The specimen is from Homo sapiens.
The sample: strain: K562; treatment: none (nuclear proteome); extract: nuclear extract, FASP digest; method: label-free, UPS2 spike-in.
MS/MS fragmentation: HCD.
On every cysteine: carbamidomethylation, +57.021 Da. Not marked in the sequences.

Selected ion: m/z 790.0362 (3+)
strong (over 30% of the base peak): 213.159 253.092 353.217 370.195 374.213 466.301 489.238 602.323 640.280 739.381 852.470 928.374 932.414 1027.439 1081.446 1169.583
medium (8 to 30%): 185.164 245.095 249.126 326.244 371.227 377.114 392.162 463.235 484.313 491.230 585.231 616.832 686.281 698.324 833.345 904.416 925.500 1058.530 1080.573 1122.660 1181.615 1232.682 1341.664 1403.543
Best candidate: HDQGFLDDVCTDIIHLDAQR
Confidence: secure
Mods: only the fixed ones
Chemical formula: C100H154N30O35S
Monoisotopic mass: 2367.0914 Da
Precursor error: -1.9 ppm
Matched intensity: 46%
Order taken from the database: H1-D2, Q3-F5, A18-R20
Fragment annotation:
739.381  y6
852.470  y7
374.213  y3
602.323  y5
253.092  b2
1027.439  b9
928.374  b8
370.195  y6++
489.238  y4
1403.543  b12
1181.615  y10
1080.573  y9
698.324  b6
377.114  internal CTD
585.231  b5
1341.664  y11